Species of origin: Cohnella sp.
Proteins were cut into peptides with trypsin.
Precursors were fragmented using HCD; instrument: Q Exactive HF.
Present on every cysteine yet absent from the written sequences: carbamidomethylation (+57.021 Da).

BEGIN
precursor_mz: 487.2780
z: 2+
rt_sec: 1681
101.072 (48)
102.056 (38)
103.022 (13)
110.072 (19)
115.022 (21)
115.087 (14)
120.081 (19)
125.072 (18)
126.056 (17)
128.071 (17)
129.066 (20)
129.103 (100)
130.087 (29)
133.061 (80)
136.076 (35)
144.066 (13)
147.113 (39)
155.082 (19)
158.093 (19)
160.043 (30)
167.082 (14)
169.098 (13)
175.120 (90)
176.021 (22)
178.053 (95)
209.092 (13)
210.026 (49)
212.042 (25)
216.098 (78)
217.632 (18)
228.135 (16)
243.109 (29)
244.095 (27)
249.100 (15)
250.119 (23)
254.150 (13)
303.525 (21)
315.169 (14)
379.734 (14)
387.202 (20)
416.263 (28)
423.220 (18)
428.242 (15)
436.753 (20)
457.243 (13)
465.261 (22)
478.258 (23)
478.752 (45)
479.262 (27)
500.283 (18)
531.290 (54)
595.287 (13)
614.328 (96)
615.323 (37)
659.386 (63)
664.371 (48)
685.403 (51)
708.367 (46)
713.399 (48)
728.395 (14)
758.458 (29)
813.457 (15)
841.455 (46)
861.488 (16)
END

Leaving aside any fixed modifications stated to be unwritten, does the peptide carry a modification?
The answer is no.

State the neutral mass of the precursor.
A neutral mass of 972.541 Da follows from (m/z − 1.00728) × 2.

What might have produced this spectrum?
TNVKDALGR, probability 99%

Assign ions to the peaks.
| m/z | ion |
|---|---|
| 175.120 | y1 |
| 416.263 | y4 |
| 531.290 | y5 |
| 659.386 | y6 |
| 758.458 | y7 |
| 379.734 | y7++ |
| 436.753 | y8++ |
| 216.098 | b2 |
| 315.169 | b3 |
| 158.093 | y1-NH3 |
| 428.242 | y8-NH3++ |
| 457.243 | int NVKD |